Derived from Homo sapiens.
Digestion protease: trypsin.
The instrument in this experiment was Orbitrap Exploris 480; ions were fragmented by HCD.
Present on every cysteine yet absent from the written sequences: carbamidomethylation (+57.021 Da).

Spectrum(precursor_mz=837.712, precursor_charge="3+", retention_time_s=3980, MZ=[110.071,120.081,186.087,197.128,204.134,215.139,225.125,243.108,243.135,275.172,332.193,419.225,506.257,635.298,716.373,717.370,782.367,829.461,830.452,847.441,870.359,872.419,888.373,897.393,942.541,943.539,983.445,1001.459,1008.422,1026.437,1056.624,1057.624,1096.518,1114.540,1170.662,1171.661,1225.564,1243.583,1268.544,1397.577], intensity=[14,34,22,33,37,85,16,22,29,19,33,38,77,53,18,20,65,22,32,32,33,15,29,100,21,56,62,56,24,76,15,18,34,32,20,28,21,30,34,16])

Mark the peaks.
y_2 at 204.134, y_3 at 275.172, y_4 at 332.193, y_5 at 419.225, y_6 at 506.257, y_7 at 635.298, y_8 at 782.367, y_9 at 897.393, y_10 at 1026.437, y_13 at 1268.544, y_14 at 1397.577, b_2 at 243.135, b_7 at 888.373, b_8 at 1001.459, b_9 at 1114.540, b_10 at 1243.583, y_10-H2O at 1008.422, b_2-H2O at 225.125, b_7-H2O at 870.359, b_8-H2O at 983.445, b_10-H2O at 1225.564, a_2 at 215.139, internal GQ at 186.087, internal GGQ at 243.108, immonium H at 110.071, immonium F at 120.081

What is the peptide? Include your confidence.
EIETYHN[+0.9840]LLEGGQEDFESSGAGK - probable

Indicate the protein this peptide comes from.
Keratin, type I cytoskeletal 9 (KRT9, P35527), residues 450 to 472.

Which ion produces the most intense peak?
That peak, m/z 897.393, is y_9: the last 9 residues (DFESSGAGK), charge 1+.

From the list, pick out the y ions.
y2, y3, y4, y5, y6, y7, y8, y9, y10, y13 and y14.